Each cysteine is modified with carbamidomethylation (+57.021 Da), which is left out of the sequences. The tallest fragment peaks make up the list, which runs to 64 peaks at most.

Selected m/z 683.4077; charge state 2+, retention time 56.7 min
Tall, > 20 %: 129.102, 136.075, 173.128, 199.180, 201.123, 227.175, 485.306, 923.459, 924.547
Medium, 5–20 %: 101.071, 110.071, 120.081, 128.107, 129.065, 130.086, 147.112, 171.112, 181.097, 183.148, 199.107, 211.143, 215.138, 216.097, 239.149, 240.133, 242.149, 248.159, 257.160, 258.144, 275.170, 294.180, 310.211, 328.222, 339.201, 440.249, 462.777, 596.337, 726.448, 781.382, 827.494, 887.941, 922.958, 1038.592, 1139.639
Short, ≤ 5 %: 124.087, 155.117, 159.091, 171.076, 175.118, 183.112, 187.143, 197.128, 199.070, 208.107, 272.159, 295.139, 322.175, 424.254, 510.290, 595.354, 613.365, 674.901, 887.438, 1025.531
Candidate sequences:
1) IITNPTLQPIQK - 99%
Elemental formula: C62H108N16O18; Theoretical neutral mass: 1364.8028 Da; Mass error: -1.4 ppm; Matched intensity: 45%; Cleavages seen: 9 of 11; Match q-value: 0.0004; Precursor neutral mass: 1364.801 Da; Stretches of unproven order: P9-I10
Fragment annotation:
y1 147.112
y2 275.170
y4 485.306
y5 613.365
y6 726.448
y7 827.494
y8 924.547
y8 2+ 462.777
y9 1038.592
y10 1139.639
b2 227.175
b3 328.222
y1-H2O 129.102
y1-NH3 130.086
y2-H2O 257.160
y2-NH3 258.144
y5-NH3 596.337
b3-H2O 310.211
b4-H2O 424.254
a2 199.180
internal LQP 339.201
internal PTLQ 440.249
immonium Q 101.071

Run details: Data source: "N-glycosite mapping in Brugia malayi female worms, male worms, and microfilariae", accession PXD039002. The sample was prepared from Brugia malayi. The proteins were cleaved with trypsin. Spectra were acquired by HCD fragmentation; the instrument was Q Exactive.